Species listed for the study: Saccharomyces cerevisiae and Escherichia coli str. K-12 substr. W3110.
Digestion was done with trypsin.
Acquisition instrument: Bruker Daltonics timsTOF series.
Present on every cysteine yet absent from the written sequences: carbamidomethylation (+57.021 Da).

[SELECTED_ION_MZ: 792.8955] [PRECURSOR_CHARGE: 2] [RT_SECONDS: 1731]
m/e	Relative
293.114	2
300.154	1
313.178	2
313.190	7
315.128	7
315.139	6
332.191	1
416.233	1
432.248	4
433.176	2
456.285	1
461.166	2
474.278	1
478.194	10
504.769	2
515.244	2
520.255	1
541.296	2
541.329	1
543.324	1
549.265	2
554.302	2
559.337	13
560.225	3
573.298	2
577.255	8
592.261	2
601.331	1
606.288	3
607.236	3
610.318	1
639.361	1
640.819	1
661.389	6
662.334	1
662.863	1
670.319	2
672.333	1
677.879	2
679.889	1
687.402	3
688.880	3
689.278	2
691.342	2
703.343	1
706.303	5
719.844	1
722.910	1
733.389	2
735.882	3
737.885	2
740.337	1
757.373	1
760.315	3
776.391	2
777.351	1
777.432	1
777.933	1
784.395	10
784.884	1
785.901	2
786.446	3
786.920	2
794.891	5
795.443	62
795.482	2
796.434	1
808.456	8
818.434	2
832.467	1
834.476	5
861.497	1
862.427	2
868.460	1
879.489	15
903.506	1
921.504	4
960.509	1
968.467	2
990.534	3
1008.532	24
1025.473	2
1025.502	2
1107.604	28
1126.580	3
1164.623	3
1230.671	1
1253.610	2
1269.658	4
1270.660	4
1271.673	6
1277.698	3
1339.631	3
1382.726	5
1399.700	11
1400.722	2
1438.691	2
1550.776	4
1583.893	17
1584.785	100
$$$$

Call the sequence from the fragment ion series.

The 2+ precursor at m/z 792.8955 corresponds to a neutral mass of 1583.776 Da.

y ions in order from the C-terminus, measured from water plus a proton (19.018):
y? 432.248: +413.230 = a gap that this step does not resolve
y? 661.389: +229.141 = a gap that fits K + T (order open)
y? 808.456: +147.067 = F
y? 879.489: +71.033 = A
y? 1008.532: +129.043 = E
y? 1107.604: +99.072 = V
y? 1270.660: +163.056 = Y
y? 1399.700: +129.040 = E
From the last y ion to the intact peptide (MH+): 185.08 = a gap that fits A + N, or G + Q (order open)

b series, reading in from the N-terminus, initial value a proton (1.007):
b? 315.128: +314.121 = a gap that fits Q + W (order open)
b? 478.194: +163.066 = Y
b? 577.255: +99.061 = V
b? 706.303: +129.048 = E
b? 777.351: +71.048 = A
b? 1025.473: +248.122 = a gap that fits F + T (order open)
b? 1339.631: +314.158 = a gap that fits K + W (order open)
b? 1438.691: +99.060 = V
Delta (MH+ - H2O - last b): 128.08 = K

Given the precursor mass, the b ion at 1025.473 and the y ion at 661.389 break bonds that are 101.07 apart: T
Given the precursor mass, the b ion at 1025.473 and the y ion at 432.248 break bonds that are 128.07 apart: K
Given the precursor mass, the b ion at 1339.631 and the y ion at 432.248 break bonds that are 186.09 apart: a gap that fits W, or S + V (order open)

The steps fix [gap 185.08]EYVEAFTK[gap 186.09]VK, where a mass stands for residues that they leave open.

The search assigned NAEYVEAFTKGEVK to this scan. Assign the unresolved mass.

Gap 185.08 -> NA (185.080)
Gap 186.09 -> GE (186.064)
Whole peptide: calculated 1583.783 Da, measured 1583.776.

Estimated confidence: confident
Matched peaks:
internal VEA	300.154
b3	315.128
y4	432.248
b4-NH3	461.166
b4	478.194
y9++	504.769
y5-NH3	543.324
a5	549.265
y10++	554.302
b5-NH3	560.225
b5	577.255
y6	661.389
b12++	670.319
b6-NH3	689.278
y12-H2O++	691.342
b6	706.303
b13++	719.844
y13++	735.882
b7-NH3	760.315
b7	777.351
precursor-NH3++	784.395
y7	808.456
y8-H2O	861.497
y8	879.489
y9-H2O	990.534
y9	1008.532
b9	1025.473
y10	1107.604
y11	1270.660
y11 isotope	1271.673
b12	1339.631
y12	1399.700
b13	1438.691
precursor	1584.785